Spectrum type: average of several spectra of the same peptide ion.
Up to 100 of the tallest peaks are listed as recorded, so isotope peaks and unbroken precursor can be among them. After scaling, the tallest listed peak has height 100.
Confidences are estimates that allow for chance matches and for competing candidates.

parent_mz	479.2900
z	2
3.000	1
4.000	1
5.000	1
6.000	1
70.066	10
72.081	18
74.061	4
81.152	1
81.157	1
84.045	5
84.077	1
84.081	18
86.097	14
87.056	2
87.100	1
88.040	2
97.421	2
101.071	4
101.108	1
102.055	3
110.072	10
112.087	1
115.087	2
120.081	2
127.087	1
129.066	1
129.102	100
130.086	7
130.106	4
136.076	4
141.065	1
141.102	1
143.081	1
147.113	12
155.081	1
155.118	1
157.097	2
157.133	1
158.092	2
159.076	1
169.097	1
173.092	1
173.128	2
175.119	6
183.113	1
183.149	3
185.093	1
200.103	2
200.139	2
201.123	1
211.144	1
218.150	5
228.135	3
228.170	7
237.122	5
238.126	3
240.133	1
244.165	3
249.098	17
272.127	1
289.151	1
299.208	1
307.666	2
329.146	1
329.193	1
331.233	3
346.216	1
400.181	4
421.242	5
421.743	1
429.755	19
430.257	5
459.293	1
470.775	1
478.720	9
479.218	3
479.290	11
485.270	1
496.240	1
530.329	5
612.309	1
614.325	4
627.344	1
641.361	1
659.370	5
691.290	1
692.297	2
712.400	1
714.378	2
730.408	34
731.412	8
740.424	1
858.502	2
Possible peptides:
  VKAEAQIAK (confidence 0.99)
Modifications: none | Explained intensity: 71% | Residues the ladder does not order: none
Matched peaks: 147.113 is y1; 218.150 is y2; 331.233 is y3; 459.293 is y4; 530.329 is y5; 659.370 is y6; 730.408 is y7; 858.502 is y8; 429.755 is y8 2+; 228.170 is b2; 299.208 is b3; 627.344 is b6; 740.424 is b7; 129.102 is y1-H2O; 130.086 is y1-NH3; 200.139 is y2-H2O; 201.123 is y2-NH3; 641.361 is y6-H2O; 712.400 is y7-H2O; 421.242 is y8-NH3 2+; 211.144 is b2-NH3; 470.775 is precursor-NH3 2+; 479.290 is precursor 2+; 272.127 is internal AEA; 329.146 is internal EAQ; 400.181 is internal AEAQ; 72.081 is Imm-V; 84.045 is Imm-E-H2O; 84.081 is Imm-K-NH3; 86.097 is Imm-L/I; 101.071 is Imm-Q; 101.108 is Imm-K; 102.055 is Imm-E; 87.100 is Imm-L/I isotope; 130.106 is y1-H2O isotope; 421.743 is y8-NH3 2+ isotope; 430.257 is y8 2+ isotope; 731.412 is y7 isotope

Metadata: The sample was prepared from Escherichia coli. Fragmentation: HCD.